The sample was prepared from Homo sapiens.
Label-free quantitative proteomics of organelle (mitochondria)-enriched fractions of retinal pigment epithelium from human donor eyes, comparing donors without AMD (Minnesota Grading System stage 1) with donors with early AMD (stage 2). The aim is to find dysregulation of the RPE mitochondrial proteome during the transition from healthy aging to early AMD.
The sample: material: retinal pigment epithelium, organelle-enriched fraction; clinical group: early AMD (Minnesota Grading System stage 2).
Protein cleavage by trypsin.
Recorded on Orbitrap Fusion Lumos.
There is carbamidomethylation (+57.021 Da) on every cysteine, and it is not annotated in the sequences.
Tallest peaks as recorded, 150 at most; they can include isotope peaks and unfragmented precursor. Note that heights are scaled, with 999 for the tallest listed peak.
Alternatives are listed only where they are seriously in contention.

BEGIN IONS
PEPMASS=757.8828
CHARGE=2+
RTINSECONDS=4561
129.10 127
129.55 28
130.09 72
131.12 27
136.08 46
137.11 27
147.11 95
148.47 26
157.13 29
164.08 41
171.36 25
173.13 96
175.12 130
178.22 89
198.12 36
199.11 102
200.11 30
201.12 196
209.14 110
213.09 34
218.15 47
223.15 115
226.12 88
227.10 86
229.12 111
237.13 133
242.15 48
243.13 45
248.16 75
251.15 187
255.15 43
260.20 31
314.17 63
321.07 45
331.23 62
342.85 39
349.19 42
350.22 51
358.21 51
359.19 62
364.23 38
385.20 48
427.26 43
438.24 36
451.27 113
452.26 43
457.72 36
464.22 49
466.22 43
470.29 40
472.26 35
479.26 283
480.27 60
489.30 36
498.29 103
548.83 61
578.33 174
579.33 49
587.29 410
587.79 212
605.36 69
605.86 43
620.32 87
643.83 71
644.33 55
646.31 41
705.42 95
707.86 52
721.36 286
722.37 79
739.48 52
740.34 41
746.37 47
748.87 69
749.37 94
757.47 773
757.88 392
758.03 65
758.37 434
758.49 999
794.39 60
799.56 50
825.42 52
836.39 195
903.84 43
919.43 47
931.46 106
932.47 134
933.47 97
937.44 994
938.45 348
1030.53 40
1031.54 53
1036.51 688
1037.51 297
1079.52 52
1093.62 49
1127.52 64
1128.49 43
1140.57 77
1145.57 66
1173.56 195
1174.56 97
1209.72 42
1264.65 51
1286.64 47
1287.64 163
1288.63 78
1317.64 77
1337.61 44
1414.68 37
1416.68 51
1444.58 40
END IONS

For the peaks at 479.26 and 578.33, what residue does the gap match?
The peaks are 99.07 apart, matching valine (V) with residue mass 99.07.

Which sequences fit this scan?
1. N[+0.9840]LLHVTDTGVGMTR (confidence 95%)

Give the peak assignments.
175.12 = y1, 201.12 = a2, 209.14 = HV-28 internal, 223.15 = LH-28 internal, 229.12 = b2, 237.13 = HV internal, 251.15 = LH internal, 350.22 = LHV internal, 451.27 = a4, 464.22 = y4, 479.26 = b4, 480.27 = b4 M+1, 578.33 = b5, 579.33 = b5 M+1, 587.29 = y11^2, 587.79 = y11^2 M+1, 620.32 = y6, 643.83 = y12^2, 644.33 = y12^2 M+1, 721.36 = y7, 722.37 = y7 M+1, 748.87 = parent-18^2, 749.37 = parent-17^2, 757.88 = parent^2, 794.39 = b7, 836.39 = y8, 919.43 = y9-18, 937.44 = y9, 938.45 = y9 M+1, 1036.51 = y10, 1037.51 = y10 M+1, 1173.56 = y11, 1174.56 = y11 M+1, 1286.64 = y12

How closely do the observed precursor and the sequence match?
With a calculated m/z of 757.8852, the error comes to -3.2 ppm.